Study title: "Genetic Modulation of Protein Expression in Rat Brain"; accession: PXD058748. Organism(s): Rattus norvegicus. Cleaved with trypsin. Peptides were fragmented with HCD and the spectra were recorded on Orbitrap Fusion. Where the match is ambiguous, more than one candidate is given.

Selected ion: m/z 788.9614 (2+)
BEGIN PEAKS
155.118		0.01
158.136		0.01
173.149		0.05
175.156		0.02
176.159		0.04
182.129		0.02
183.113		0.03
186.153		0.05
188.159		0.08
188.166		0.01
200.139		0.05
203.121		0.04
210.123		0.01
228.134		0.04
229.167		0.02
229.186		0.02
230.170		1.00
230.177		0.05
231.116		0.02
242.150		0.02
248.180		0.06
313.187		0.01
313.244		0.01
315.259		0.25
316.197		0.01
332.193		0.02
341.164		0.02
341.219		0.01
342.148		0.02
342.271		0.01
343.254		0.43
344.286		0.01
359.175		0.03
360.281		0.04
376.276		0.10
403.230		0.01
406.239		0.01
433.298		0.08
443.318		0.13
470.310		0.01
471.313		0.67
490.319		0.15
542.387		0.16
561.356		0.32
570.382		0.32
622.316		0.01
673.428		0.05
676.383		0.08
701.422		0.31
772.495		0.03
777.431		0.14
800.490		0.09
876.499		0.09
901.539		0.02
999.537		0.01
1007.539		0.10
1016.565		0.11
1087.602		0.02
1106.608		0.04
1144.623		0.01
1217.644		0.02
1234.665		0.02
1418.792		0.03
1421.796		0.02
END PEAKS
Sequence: [+229.1629]-LQVMVTDAGGK[+229.1629] [very high]
Calculated monoisotopic mass: 1575.9060 Da; Matched intensity: 87%; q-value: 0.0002; Order taken from the database: none
Ions assigned: 200.139 int(QV-CO) | 203.121 int(VM-CO) | 228.134 int(QV) | 230.170 cleaved tag | 231.116 int(VM) | 315.259 a1 | 343.254 b1 | 359.175 int(QVM) | 376.276 y1 | 433.298 y2 | 443.318 a2 | 471.313 b2 | 490.319 y3 | 542.387 a3 | 561.356 y4 | 570.382 b3 | 673.428 a4 | 676.383 y5 | 701.422 b4 | 772.495 a5 | 777.431 y6 | 800.490 b5 | 876.499 y7 | 901.539 b6 | 999.537 b7-NH3 | 1007.539 y8 | 1016.565 b7 | 1087.602 b8 | 1106.608 y9 | 1144.623 b9 | 1217.644 y10-NH3 | 1234.665 y10